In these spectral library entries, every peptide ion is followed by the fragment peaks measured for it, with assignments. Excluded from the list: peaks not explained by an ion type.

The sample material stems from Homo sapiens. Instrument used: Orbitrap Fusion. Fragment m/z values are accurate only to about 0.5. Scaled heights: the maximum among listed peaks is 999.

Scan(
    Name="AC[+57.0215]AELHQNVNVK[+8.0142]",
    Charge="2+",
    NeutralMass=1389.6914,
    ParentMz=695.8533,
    mz=[137.14,155.14,204.07,214.11,232.08,254.18,303.11,351.17,368.22,404.12,423.84,432.13,433.18,467.28,480.30,517.17,545.24,564.34,580.42,581.26,660.51,664.34,682.27,683.20,692.36,709.37,710.37,792.38,810.34,846.40,847.37,906.42,924.42,925.37,959.50,960.48,1005.45,1023.43,1024.39,1088.58,1089.54,1137.46,1138.41,1159.60,1160.54,1236.46,1237.49],
    intensity=[999,651,327,94,876,326,423,158,312,103,290,379,94,148,151,99,111,90,288,369,255,98,278,90,375,498,184,138,219,876,274,213,325,184,329,199,117,340,213,255,146,365,244,356,216,119,98],
    ion=["y(1)-H2O","y(1)","a(2)","b(2)-H2O","b(2)","y(2)","b(3)","y(3)-NH3","y(3)","a(4)","y(7)^2","b(4)","b(4) 13C","y(4)","y(8)^2","a(5)","b(5)","y(5)-NH3","y(10)^2","y(5)","y(11)^2","b(6)-H2O","b(6)","b(6) 13C","y(6)-NH3","y(6)","y(6) 13C","b(7)-H2O","b(7)","y(7)","y(7) 13C","b(8)-H2O","b(8)","b(8) 13C","y(8)","y(8) 13C","b(9)-H2O","b(9)","b(9) 13C","y(9)","y(9) 13C","b(10)","b(10) 13C","y(10)","y(10) 13C","b(11)","b(11) 13C"]
)
Reliability: 99%

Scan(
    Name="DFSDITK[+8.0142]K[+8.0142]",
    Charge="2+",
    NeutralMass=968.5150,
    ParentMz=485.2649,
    mz=[120.10,137.11,155.09,235.06,263.02,273.18,291.15,392.24,427.69,505.35,506.33,620.37,621.47,689.33,707.40,708.39],
    intensity=[320,251,69,999,88,39,122,112,33,92,10,98,23,35,425,96],
    ion=["Imm-F","y(1)-H2O","y(1)","a(2)","b(2)","y(2)-H2O","y(2)","y(3)","y(7)^2","y(4)","y(4) 13C","y(5)","y(5) 13C","y(6)-H2O","y(6)","y(6) 13C"]
)
Reliability: 99%

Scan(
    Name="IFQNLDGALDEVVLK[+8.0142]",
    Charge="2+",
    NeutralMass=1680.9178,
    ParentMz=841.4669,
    mz=[155.08,233.11,243.10,261.09,268.14,367.23,372.11,389.16,466.27,485.23,503.22,595.37,710.33,823.48,951.49,952.48,1066.54,1067.48,1179.55,1293.63],
    intensity=[428,751,422,456,365,374,311,328,397,460,282,357,272,369,573,259,999,683,365,367],
    ion=["y(1)","a(2)","b(2)-H2O","b(2)","y(2)","y(3)","b(3)-NH3","b(3)","y(4)","b(4)-H2O","b(4)","y(5)","y(6)","y(7)","y(9)","y(9) 13C","y(10)","y(10) 13C","y(11)","y(12)"]
)
Reliability: 99%